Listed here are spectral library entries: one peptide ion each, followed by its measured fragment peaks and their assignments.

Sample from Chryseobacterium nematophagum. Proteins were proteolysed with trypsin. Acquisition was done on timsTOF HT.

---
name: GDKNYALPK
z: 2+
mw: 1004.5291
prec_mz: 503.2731
peakList:
  1005.539: 935  # p
  988.505: 208
  987.522: 99
  948.521: 242  # y8
  926.509: 98
  910.476: 107
  859.426: 92  # b8
  833.488: 678  # y7
  816.467: 135  # y7-NH3
  763.393: 156
  762.378: 625  # b7
  746.347: 136
  745.356: 282  # b7-NH3
  744.369: 84  # b7-H2O
  734.386: 244  # a7
  734.372: 130
  734.366: 84
  727.340: 148
  716.355: 474
  715.375: 117
  705.395: 999  # y6
  705.357: 84
  699.337: 116
  688.363: 67  # y6-NH3
  649.296: 722  # b6
  646.321: 130
  632.268: 388  # b6-NH3
  631.279: 75  # b6-H2O
  621.302: 280  # a6
  614.257: 105
  604.274: 154
  599.307: 112
  591.351: 499  # y5
  590.327: 398
  579.270: 111
  578.255: 284  # b5
  574.250: 77
  573.308: 94
  573.302: 85
  570.305: 102
  562.341: 102
  561.227: 156  # b5-NH3
  560.242: 113  # b5-H2O
  555.290: 88
  550.263: 144  # a5
  545.306: 67
  537.265: 73
  533.239: 125
  528.280: 98
  486.256: 64
  485.272: 128
  462.235: 209  # int. NYAL
  460.223: 74
  428.287: 158  # y4
  415.194: 313  # b4
  398.168: 239  # b4-NH3
  397.184: 185  # b4-H2O
  380.155: 76
  357.249: 221  # y3
  349.152: 474  # int. NYA
  303.142: 64
  301.151: 70  # b3
  278.113: 144  # int. NY
  244.165: 654  # y2
Estimated confidence: 0.99

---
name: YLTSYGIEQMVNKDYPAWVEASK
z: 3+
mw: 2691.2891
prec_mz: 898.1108
peakList:
  2694.870: 34
  2690.307: 529
  2690.086: 83
  2677.358: 62
  2674.298: 327
  2630.293: 64
  2531.222: 54
  2529.241: 89
  2529.228: 112  # y22
  2476.243: 44
  2419.187: 97
  2416.147: 999  # y21
  2398.137: 47  # y21-H2O
  2398.109: 46
  2388.157: 42  # b20
  2315.104: 299  # y20
  2261.118: 41
  2228.081: 40
  2228.073: 319  # y19
  2166.053: 165
  2157.013: 109
  2139.001: 45
  2137.041: 53
  2085.997: 41
  2065.015: 401  # y18
  2006.986: 60
  1895.916: 48
  1806.866: 40
  1793.373: 103
  1785.873: 34
  1784.816: 35
  1778.859: 37
  1506.755: 36  # y13
  1294.655: 41
  1288.590: 37
  1104.032: 33
  1095.502: 34
  1083.528: 70
  1078.515: 65
  1070.495: 35
  1050.512: 36  # y9
  900.097: 88
  892.768: 151
  887.473: 58
  887.460: 234  # y8
  886.775: 50
  867.446: 38
  821.890: 35  # b14^2
  806.729: 67
  790.414: 33  # y7
  743.698: 35
  719.373: 60  # y6
  627.301: 67
  610.289: 39  # b5-H2O
  600.312: 41
  591.292: 46
  568.313: 39
  555.273: 35
  447.224: 38  # b4-H2O
  434.220: 33  # y4
  378.205: 37  # b3
  378.198: 41
  277.151: 53  # b2
  249.160: 95  # a2
Estimated confidence: 0.99